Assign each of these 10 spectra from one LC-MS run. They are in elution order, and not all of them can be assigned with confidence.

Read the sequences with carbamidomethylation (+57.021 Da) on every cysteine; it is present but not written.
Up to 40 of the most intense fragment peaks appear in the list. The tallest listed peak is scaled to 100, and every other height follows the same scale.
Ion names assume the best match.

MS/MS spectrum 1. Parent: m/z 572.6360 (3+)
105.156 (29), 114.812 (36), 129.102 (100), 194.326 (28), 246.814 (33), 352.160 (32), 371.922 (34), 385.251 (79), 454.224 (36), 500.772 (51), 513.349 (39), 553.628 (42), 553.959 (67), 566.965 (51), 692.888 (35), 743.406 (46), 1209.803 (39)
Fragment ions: 385.251 is y3; 566.965 is precursor-NH3 3+; 500.772 is y8 2+; 743.406 is y6; 513.349 is y4
Peptide: KTK[+114.0429]EDEKDDKPIR (55%); alternatively KTKEDEK[+114.0429]DDKPIR (20%); alternatively K[+114.0429]TKEDEKDDKPIR (15%)
The fragments leave the site open.
Observed mass: 1714.886 Da

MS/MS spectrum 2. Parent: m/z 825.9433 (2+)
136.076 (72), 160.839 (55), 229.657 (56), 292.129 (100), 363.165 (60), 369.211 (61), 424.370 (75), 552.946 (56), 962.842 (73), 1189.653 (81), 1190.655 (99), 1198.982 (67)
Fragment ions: 292.129 is b2; 1190.655 is y9 M+1; 1189.653 is y9; 136.076 is immonium Y; 363.165 is b3
Peptide: YQAVTATLEEK[+114.0429]RK (65%); alternatively YQAVTATLEEKRK[+114.0429] (25%)
The fragments leave the site open.
Observed mass: 1649.872 Da

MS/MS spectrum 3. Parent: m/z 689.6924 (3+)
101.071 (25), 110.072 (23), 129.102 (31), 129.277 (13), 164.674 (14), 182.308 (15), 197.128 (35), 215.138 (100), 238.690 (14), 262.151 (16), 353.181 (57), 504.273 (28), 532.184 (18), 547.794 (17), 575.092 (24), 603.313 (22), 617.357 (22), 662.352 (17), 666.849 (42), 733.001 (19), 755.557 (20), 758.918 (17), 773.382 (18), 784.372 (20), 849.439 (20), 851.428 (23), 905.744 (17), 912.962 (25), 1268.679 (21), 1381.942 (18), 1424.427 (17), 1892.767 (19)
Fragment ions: 215.138 is a2; 353.181 is b3-H2O; 666.849 is y11 2+; 504.273 is y4; 101.071 is immonium Q; 912.962 is y15 2+; 851.428 is y7; 110.072 is immonium H; 617.357 is y5; 773.382 is b13-H2O 2+; 262.151 is y2
Peptide: EIQVQHPAAK[+114.0429]SM[+15.9949]IEISR (90%)
Theoretical neutral mass: 2066.0579 Da | Matched intensity: 48% | Observed mass: 2066.055 Da | Residues the ladder does not order: E1-I2, Q3-H6, P7-K10, S11-M12, E14-I15, S16-R17

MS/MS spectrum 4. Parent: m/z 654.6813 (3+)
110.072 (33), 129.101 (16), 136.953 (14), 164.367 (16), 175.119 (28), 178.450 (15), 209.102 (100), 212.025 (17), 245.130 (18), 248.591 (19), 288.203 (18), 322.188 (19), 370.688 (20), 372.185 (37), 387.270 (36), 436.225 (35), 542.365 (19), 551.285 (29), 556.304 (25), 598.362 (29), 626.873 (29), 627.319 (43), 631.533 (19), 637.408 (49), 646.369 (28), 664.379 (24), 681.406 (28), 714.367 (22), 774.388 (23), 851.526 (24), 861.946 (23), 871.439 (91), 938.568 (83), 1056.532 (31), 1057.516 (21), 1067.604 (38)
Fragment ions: 209.102 is b2; 871.439 is y9; 627.319 is y7; 436.225 is y9 2+; 110.072 is immonium H; 1056.532 is y11; 551.285 is b6; 646.369 is b7-H2O; 664.379 is b7; 774.388 is y8; 322.188 is b3; 245.130 is int. PF; 129.101 is y1-H2O
Peptide: AHLGTALK[+114.0429]ANPFGGASHAK (90%)
Theoretical neutral mass: 1961.0231 Da | Matched intensity: 44% | Observed mass: 1961.022 Da | Residues the ladder does not order: A1-H2, G4-A6, A9-N10, G13-K19

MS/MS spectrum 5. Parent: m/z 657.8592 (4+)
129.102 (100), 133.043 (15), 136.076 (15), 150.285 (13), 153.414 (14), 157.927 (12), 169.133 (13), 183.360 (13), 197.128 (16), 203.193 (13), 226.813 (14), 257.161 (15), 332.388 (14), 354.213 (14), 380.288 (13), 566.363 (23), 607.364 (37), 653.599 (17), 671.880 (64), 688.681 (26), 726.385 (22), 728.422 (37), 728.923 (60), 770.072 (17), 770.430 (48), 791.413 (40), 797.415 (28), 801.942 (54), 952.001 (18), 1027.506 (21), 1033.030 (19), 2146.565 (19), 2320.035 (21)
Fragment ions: 671.880 is y11 2+; 728.923 is y12 2+ M+1; 801.942 is y13 2+; 791.413 is y20 3+; 607.364 is y10 2+; 728.422 is y12 2+; 797.415 is b8; 566.363 is b6; 726.385 is b7; 952.001 is y16 2+; 653.599 is precursor-NH3 4+; 133.043 is immonium C(cam); 257.161 is b3; 354.213 is b4
Peptide: AGKPVICATQM[+15.9949]LESMIKKPRPTR (90%)
Theoretical neutral mass: 2627.4074 Da | Matched intensity: 51% | Observed mass: 2627.408 Da | Residues the ladder does not order: A1-K3, V5-I6, T9-Q10, S14-R23

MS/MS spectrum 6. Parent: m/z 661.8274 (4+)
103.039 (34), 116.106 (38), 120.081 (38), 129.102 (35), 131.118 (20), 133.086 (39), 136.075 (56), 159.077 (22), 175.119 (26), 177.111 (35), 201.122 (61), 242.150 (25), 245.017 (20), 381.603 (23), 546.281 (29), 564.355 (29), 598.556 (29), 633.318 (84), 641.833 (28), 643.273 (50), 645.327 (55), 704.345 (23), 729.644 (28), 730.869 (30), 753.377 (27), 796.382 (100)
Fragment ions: 796.382 is y6; 633.318 is y5; 136.075 is immonium Y; 120.081 is immonium F; 546.281 is y4; 175.119 is y1; 242.150 is b2
Peptide: LQTM[+15.9949]K[+114.0429]EELDFQKNIYSEELR (45%); alternatively LQTM[+15.9949]KEELDFQK[+114.0429]NIYSEELR (40%)
The fragments leave the site open.
Observed mass: 2643.280 Da

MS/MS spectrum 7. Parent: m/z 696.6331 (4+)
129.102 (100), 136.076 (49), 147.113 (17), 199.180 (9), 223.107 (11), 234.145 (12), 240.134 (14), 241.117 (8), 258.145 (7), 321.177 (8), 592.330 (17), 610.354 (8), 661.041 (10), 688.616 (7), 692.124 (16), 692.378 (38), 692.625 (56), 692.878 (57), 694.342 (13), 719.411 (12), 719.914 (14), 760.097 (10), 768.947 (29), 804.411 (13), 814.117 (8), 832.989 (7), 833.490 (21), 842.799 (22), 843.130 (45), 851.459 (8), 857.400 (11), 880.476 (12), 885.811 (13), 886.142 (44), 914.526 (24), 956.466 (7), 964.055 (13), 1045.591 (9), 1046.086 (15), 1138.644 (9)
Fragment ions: 129.102 is y1-H2O; 692.878 is precursor-NH3 4+ M+2; 692.625 is precursor-NH3 4+ M+1; 136.076 is immonium Y; 843.130 is y22 3+ M+1; 692.378 is precursor-NH3 4+; 842.799 is y22 3+; 592.330 is y6; 147.113 is y1; 692.124 is precursor-H2O 4+; 240.134 is b2-H2O; 804.411 is y8; 885.811 is y23 3+; 234.145 is y2; 1138.644 is y20 2+; 241.117 is b2-NH3; 321.177 is y3; 258.145 is b2
Peptide: KESYSIYIYKVLKQVHPDTGISSK (90%)
Theoretical neutral mass: 2782.4905 Da | Matched intensity: 62% | Observed mass: 2782.503 Da | Residues the ladder does not order: S3-Y4, S5-H16, P17-D18, T19-I21

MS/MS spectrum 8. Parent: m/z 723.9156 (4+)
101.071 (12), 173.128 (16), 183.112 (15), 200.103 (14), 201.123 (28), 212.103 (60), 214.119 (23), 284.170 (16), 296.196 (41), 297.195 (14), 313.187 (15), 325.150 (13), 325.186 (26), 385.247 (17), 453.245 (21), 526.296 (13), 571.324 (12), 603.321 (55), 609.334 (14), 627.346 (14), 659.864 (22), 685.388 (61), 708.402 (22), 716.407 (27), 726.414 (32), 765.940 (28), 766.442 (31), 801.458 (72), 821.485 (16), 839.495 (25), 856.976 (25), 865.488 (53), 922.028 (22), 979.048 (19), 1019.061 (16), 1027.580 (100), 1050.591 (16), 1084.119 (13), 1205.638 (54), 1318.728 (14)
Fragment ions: 1027.580 is y17 2+; 801.458 is y13 2+; 685.388 is y17 3+; 212.103 is int. PN; 603.321 is y9 2+; 1205.638 is y9; 865.488 is y14 2+; 296.196 is b3-H2O; 726.414 is b8; 766.442 is y12 2+ M+1; 765.940 is y12 2+; 201.123 is b2; 716.407 is y11 2+; 325.186 is int. LPN; 856.976 is y14-NH3 2+; 839.495 is b9; 214.119 is int. GGV; 659.864 is y10 2+; 708.402 is b8-H2O; 922.028 is y15 2+; 453.245 is int. PNIQ; 979.048 is y16 2+; 385.247 is b4; 173.128 is a2; 1019.061 is y17-NH3 2+; 821.485 is b9-H2O; 284.170 is y2; 1050.591 is b11; 313.187 is int. IAQ; 183.112 is b2-H2O; 200.103 is int. AQ; 1318.728 is y10; 627.346 is b7; 609.334 is b7-H2O; 1084.119 is y18 2+; 101.071 is immonium Q
Peptide: VTIAQGGVLPNIQAVLLPK[+114.0429]KTESHHK (50%); alternatively VTIAQGGVLPNIQAVLLPKK[+114.0429]TESHHK (45%)
The fragments leave the site open.
Observed mass: 2891.633 Da

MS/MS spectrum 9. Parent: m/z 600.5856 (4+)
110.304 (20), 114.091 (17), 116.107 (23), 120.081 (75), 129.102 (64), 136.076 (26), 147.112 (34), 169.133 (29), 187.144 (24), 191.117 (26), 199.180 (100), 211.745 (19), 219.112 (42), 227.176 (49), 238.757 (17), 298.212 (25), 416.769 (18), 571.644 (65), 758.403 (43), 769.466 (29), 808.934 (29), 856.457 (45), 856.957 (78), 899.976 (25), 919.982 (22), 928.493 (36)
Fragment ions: 199.180 is a2; 856.957 is y14 2+ M+1; 120.081 is immonium F; 129.102 is y1-H2O; 227.176 is b2; 856.457 is y14 2+; 758.403 is y12 2+; 219.112 is int. AF; 928.493 is y16 2+; 147.112 is y1; 191.117 is int. AF-CO; 899.976 is y15 2+; 298.212 is b3; 919.982 is y16-NH3 2+
Peptide: IIAFVGSPVEDNEK[+114.0429]DLVKLAK (60%); alternatively IIAFVGSPVEDNEKDLVK[+114.0429]LAK (30%)
The fragments leave the site open.
Observed mass: 2398.313 Da

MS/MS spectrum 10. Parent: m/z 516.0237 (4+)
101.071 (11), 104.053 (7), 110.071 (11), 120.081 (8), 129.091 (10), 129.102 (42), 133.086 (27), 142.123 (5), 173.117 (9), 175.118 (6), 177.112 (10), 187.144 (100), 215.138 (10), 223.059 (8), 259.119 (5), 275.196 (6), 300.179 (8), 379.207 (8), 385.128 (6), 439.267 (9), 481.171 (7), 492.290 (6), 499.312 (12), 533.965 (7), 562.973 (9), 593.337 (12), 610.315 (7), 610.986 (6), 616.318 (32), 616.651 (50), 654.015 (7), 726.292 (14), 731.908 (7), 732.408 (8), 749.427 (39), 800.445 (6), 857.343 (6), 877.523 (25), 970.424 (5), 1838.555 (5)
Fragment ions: 187.144 is a2; 616.651 is y16 3+ M+1; 749.427 is y7; 616.318 is y16 3+; 877.523 is y8; 593.337 is y5; 101.071 is immonium Q; 110.071 is immonium H; 215.138 is b2; 562.973 is y15 3+; 439.267 is y8 2+; 120.081 is immonium F; 732.408 is y7-NH3; 379.207 is y3; 654.015 is y17 3+; 731.908 is y13 2+; 533.965 is y14 3+; 104.053 is immonium M; 800.445 is y14 2+; 385.128 is int. CSH; 175.118 is y1; 492.290 is y4
Peptide: TICSHVQNMIKGVTLGFR (99%)
Theoretical neutral mass: 2060.0659 Da | Matched intensity: 67% | Observed mass: 2060.066 Da | Residues the ladder does not order: V6-I10, G12-V13, G16-F17

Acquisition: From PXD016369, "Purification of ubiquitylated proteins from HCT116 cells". Organism of origin: Homo sapiens. Peptides were produced with trypsin as the protease. The instrument in this experiment was Q Exactive.